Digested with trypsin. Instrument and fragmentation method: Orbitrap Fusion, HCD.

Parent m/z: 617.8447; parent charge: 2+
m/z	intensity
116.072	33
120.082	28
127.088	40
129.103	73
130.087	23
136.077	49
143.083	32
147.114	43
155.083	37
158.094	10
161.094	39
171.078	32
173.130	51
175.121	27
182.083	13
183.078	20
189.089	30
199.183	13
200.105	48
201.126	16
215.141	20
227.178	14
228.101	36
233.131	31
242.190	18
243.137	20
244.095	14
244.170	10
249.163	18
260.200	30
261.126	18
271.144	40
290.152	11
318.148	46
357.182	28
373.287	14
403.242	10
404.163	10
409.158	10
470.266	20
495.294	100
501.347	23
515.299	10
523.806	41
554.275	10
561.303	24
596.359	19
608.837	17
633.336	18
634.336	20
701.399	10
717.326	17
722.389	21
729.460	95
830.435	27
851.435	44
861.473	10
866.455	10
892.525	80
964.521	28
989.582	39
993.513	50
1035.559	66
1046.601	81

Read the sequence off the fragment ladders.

In neutral form, the 2+ precursor at m/z 617.8447 has a mass of 1233.675 Da.

In the y series, reading runs from the C-terminus and begins at water plus a proton (19.018):
y1 147.114: +128.096 = K
y2 260.200: +113.086 = L/I
y3 373.287: +113.087 = L/I
y4 501.347: +128.060 = Q
y6 729.460: +228.113 = a gap (could be D + L/I, or E + V, or M + P, in either order)
y7 892.525: +163.065 = Y
y8 989.582: +97.057 = P
y9 1046.601: +57.019 = G
Mass difference, last y ion to MH+: 188.08 = a gap (could be G + M, or S + T, in either order)

That gives {188.08}GPY{228.113}QLLK; these steps do not settle the rest. Mass does not tell L from I, so L stands for either.

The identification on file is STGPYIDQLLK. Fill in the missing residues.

The gap of 188.08 is ST, calculated 188.080.
The gap of 228.113 is ID, calculated 228.111.
Its calculated mass is 1233.661 Da, and the precursor gives 1233.675.

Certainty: very high
Fragment matches: {"y1-H2O": 129.103, "y1-NH3": 130.087, "immonium Y": 136.077, "y1": 147.114, "a2": 161.094, "b2-H2O": 171.078, "b2": 189.089, "b3-H2O": 228.101, "y2-H2O": 242.190, "y2": 260.200, "internal GPY": 318.148, "internal IDQ": 357.182, "y3": 373.287, "internal IDQL": 470.266, "y8++": 495.294, "y4": 501.347, "y9-NH3++": 515.299, "y9++": 523.806, "prec-H2O++": 608.837, "y6": 729.460, "y7": 892.525, "y8": 989.582, "y9": 1046.601}